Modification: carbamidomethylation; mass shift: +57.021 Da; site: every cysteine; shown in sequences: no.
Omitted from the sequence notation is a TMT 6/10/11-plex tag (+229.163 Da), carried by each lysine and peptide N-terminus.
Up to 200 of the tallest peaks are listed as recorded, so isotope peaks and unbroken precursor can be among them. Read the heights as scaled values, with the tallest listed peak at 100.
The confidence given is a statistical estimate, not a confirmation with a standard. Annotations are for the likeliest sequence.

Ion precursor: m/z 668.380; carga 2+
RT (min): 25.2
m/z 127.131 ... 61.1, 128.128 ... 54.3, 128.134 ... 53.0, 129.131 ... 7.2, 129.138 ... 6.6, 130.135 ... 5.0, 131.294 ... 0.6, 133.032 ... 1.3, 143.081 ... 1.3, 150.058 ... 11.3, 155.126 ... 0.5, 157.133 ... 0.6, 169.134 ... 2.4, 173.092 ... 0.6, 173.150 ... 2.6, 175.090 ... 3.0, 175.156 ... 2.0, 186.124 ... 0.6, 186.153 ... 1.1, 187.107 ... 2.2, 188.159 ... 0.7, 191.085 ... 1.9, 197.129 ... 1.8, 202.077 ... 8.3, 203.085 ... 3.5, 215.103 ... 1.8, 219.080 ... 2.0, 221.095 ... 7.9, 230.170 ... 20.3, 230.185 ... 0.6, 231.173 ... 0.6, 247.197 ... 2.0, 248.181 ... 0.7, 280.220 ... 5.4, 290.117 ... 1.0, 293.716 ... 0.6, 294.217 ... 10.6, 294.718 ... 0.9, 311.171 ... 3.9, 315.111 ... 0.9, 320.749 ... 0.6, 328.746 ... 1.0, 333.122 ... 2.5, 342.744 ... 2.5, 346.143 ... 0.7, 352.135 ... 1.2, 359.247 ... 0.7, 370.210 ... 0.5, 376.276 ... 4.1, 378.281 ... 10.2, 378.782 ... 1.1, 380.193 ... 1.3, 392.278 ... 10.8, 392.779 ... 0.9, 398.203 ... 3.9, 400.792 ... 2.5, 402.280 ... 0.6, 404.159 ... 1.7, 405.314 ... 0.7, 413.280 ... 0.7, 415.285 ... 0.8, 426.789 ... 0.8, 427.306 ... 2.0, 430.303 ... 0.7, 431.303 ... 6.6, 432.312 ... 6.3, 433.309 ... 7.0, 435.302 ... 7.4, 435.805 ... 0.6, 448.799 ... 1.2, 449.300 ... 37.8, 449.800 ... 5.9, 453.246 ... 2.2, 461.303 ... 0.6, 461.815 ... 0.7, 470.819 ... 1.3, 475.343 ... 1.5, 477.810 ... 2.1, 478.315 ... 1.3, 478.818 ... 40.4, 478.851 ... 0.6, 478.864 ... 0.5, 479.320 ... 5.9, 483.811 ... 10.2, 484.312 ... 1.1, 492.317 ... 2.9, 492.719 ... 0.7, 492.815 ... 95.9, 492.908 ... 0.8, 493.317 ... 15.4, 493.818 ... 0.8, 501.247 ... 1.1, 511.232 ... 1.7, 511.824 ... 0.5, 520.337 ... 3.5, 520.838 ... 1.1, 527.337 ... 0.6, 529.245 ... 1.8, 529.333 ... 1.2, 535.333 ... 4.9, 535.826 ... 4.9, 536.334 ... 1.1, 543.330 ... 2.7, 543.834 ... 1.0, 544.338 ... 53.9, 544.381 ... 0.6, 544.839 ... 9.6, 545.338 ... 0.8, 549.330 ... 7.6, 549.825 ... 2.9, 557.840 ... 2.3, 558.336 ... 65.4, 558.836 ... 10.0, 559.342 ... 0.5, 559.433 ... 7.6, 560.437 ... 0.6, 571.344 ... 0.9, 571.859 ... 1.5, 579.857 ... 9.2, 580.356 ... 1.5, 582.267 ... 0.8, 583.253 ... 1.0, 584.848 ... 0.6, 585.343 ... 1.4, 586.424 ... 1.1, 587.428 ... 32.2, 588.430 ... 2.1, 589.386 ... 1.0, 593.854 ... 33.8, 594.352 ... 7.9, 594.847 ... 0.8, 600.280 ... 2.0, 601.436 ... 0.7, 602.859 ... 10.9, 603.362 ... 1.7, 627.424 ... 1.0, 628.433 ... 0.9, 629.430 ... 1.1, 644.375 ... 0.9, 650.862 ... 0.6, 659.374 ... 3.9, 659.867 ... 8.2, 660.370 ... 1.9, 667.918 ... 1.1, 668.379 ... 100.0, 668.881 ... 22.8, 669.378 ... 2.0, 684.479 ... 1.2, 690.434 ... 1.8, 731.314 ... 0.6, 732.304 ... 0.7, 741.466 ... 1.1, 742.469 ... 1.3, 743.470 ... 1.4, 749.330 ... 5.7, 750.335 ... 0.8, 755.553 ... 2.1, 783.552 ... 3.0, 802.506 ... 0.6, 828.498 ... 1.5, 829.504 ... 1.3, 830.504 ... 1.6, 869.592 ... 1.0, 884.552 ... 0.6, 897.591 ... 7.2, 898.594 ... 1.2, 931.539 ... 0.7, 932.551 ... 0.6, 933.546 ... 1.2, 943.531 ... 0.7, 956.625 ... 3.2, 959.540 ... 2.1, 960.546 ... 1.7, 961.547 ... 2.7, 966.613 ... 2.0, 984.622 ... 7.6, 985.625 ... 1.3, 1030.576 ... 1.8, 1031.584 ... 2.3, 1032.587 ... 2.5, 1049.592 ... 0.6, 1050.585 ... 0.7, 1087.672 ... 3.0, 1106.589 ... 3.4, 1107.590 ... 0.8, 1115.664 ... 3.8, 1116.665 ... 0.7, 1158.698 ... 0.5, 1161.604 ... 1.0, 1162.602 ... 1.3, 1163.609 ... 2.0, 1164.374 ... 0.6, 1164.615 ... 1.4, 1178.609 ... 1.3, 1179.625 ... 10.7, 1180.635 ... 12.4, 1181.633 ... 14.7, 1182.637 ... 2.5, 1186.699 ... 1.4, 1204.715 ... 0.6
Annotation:
ion	m/z
y1+	150.058
y2+	221.095
y3+	352.135
y7+	749.330
b1+	587.428
b2+	684.479
b3+	783.552
b4+	897.591
b4++	449.300
b5+	984.622
b5++	492.815
b6+	1115.664
b6++	558.336
b7+	1186.699
b7++	593.854
y2-H2O+	203.085
y7-H2O+	731.314
y7-NH3+	732.304
b5-H2O+	966.613
b5-H2O++	483.811
b6-H2O++	549.330
b6-NH3++	549.825
b7-H2O++	584.848
b7-NH3++	585.343
a1+	559.433
a3+	755.553
a4+	869.592
a5+	956.625
a6+	1087.672
precursor-H2O++	659.374
precursor-NH3++	659.867
precursor++	668.379
internal-PV-CO	169.134
internal-SM-CO	191.085
internal-PV	197.129
internal-SM	219.080
internal-SMA	290.117
internal-PVN	311.171
internal-NSM-H2O	315.111
internal-NSM	333.122
internal-PVNS	398.203
internal-NSMA	404.159
internal-PVNSM	529.245
internal-PVNSMA	600.280
intact tag	230.170
reporter	127.131
reporter	128.128
reporter	128.134
reporter	129.131
reporter	129.138
reporter	130.135
intact tag 13C	231.173
b4++ 13C	449.800
b5-H2O++ 13C	484.312
b5++ 13C	493.317
b5++ 13C2	493.818
b6++ 13C	558.836
b6++ 13C2	559.342
a1+ 13C	560.437
b1+ 13C	588.430
b7++ 13C	594.352
precursor-NH3++ 13C	660.370
precursor++ 13C	668.881
precursor++ 13C2	669.378
y7+ 13C	750.335
b4+ 13C	898.594
b5+ 13C	985.625
b6+ 13C	1116.665
Top candidate: KPVNSMAM
Conf.: firm, 99%
Theoretical neutral mass: 1334.7456 Da | Share of listed intensity explained: 67% | Cleavages seen: 7 of 7 | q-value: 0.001 | Specificity: one end was not made by the enzyme | Order not fixed by the main ion series: none

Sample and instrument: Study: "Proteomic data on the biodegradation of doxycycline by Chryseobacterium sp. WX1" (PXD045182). Sample: Chryseobacterium sp. P567. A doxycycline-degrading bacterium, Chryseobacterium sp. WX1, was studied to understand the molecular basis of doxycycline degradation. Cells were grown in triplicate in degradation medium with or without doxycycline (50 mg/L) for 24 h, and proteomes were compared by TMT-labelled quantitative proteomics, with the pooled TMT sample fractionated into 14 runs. The sample: strain: WX1; material: cells; time: 24 h; medium: doxycycline degradation medium. Proteins were proteolysed with trypsin. MS2 spectra: HCD, acquired on Orbitrap Exploris 480.